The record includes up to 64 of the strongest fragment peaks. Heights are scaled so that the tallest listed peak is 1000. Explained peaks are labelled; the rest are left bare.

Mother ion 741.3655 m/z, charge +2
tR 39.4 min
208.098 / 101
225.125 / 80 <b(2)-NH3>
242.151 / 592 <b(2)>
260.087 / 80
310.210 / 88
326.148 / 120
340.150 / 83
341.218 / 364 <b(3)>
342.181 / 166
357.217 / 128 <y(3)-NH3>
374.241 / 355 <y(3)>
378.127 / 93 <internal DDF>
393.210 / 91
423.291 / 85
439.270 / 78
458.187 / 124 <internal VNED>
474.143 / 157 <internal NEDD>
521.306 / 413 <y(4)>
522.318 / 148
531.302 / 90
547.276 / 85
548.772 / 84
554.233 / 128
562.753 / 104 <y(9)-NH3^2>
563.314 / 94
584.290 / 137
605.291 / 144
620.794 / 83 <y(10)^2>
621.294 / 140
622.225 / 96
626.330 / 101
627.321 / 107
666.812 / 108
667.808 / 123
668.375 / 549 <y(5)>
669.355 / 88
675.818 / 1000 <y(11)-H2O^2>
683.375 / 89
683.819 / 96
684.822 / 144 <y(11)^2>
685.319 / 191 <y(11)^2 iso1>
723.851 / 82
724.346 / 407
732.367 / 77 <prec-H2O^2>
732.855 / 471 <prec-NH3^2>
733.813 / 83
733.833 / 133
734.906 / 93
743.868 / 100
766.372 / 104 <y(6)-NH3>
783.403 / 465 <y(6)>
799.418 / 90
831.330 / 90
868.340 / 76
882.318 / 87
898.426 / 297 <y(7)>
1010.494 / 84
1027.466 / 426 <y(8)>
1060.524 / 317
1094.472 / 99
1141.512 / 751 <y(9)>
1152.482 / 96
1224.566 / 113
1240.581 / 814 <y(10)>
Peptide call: IQVNEDDFFNLK [99%]
Modifications: none
Chemical formula: C67H100N16O22
Mass error: -2.3 ppm
Explained intensity: 62%
Observed mass: 1480.716 Da
Stretches of unproven order: N10-K12

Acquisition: The specimen is from Flavobacterium sp. F52. Whole-cell proteomics of Flavobacterium strains grown on xyloglucan versus glucose as sole carbon source to identify the machinery for xyloglucan utilisation. Triplicate cultures were compared by label-free quantification, revealing an induced polysaccharide utilisation locus (XyGUL). Sample conditions: strain: DSM2064 (UW101); material: whole cells; medium: minimal A medium with glucose. Proteins were proteolysed with trypsin. Recorded on Orbitrap Fusion.